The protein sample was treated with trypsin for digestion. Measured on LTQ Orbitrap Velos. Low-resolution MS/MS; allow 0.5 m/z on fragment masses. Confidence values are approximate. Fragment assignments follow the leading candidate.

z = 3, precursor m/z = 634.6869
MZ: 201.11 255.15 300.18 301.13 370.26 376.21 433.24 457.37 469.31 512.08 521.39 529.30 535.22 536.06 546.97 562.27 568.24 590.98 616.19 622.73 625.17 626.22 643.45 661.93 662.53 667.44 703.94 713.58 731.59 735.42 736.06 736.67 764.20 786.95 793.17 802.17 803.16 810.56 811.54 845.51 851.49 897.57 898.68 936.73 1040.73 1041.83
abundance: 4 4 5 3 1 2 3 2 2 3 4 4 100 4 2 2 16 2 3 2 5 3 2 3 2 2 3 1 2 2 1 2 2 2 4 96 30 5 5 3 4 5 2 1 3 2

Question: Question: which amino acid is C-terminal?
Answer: That is arginine (R).

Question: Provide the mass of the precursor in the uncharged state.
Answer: 1901.039 Da = 3 × (m/z − 1.00728).

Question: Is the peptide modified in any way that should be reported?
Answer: The answer is no.

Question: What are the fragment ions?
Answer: 433.24 [y4+], 546.97 [y11++], 703.94 [y14++ +VSK], 802.17 [y16++ +PV], 535.22 [y16+++], 851.49 [y17++ +V], 568.24 [y17+++], 201.11 [b2+ +SL], 300.18 [b3+ +V], 810.56 [b8+], 661.93 [b14++]

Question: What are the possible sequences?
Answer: SLVPVVSKPASGLSFGNSR
Est. probability: 99%
Next best: none close

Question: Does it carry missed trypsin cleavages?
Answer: No.

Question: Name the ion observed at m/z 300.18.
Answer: Ion: b3+. m/z: 300.18. Corresponds to the first 3 residues (SLV), charge 1+.

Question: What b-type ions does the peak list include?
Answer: b2, b3, b8 and b14.

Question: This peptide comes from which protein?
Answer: NAD(P)-binding domain-containing protein (POPTR_001G244800, A9PH50, Populus trichocarpa), residues 78 to 96 (shared; other genes: 1).